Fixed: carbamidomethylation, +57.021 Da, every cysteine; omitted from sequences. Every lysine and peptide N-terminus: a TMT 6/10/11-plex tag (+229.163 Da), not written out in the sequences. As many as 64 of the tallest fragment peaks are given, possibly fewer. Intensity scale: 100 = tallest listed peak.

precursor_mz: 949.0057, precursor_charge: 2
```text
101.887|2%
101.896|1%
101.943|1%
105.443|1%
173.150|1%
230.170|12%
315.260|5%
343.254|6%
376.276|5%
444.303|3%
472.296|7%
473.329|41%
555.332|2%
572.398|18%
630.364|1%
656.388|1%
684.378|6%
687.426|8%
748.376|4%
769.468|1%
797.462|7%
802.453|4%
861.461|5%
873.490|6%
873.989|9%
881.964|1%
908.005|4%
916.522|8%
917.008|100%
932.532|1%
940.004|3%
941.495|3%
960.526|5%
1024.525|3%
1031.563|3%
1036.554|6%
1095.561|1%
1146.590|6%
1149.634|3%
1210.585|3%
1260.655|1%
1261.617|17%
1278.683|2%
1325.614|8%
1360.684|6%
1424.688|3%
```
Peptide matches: {"IEM[Oxidation]ELYADDVPK": 0.99}
Mods: oxidation on M3
Elemental formula: C79[13C]8H139N15[15N]2O27S
Calculated monoisotopic mass: 1895.9956 Da
Share of listed intensity explained: 89%
Backbone bonds with an ion: 11 of 11
Precursor neutral mass: 1895.997 Da
Stretches of unproven order: none
Matched peaks: whole tag at 230.17, a1 at 315.26, b1 at 343.25, y1 at 376.28, a2 at 444.30, b2 at 472.30, y2 at 473.33, b3-64 at 555.33, y3 at 572.40, b4-64 at 684.38, y4 at 687.43, b4 at 748.38, b5-64 at 797.46, y5 at 802.45, b5 at 861.46, y6 at 873.49, parent-64^2 at 917.01, parent-18^2 at 940.00, b6-64 at 960.53, b6 at 1024.53, b7-64 at 1031.56, y7 at 1036.55, b7 at 1095.56, b8-64 at 1146.59, y8 at 1149.63, b8 at 1210.59, b9-64 at 1261.62, y9 at 1278.68, b9 at 1325.61, b10-64 at 1360.68, b10 at 1424.69

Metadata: Source species: Chlamydomonas reinhardtii. Sample details: material: extracellular vesicles from culture medium. The proteins had been digested by trypsin. Which instrument and fragmentation? Orbitrap Fusion and HCD.